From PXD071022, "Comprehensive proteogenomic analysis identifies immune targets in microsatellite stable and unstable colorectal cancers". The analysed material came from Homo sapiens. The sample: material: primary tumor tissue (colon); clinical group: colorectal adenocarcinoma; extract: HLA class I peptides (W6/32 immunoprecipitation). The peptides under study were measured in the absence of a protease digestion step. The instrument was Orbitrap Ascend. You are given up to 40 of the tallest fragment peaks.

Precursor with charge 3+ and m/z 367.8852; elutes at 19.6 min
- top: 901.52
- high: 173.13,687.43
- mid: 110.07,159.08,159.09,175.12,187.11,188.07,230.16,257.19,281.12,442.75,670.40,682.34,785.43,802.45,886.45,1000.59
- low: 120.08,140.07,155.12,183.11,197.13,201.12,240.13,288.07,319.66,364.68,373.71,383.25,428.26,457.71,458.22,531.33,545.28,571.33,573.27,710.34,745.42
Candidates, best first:
#1 TVVDVEKRR, 0.99
Formula: C46H84N16O15 | Calculated monoisotopic mass: 1100.6302 Da | Cleavages seen: 6 of 8 | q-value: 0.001 | Protein's organism: Homo sapiens
Fragment ions:
175.12	y1+ +R
230.16	y3++ +KR
687.43	y5+ +VE
802.45	y6+ +D
901.52	y7+ +V
1000.59	y8+ +V
201.12	b2+ +TV
571.33	y4-NH3+
670.40	y5-NH3+
785.43	y6-NH3+
442.75	y7-NH3++
183.11	b2-H2O+
173.13	a2+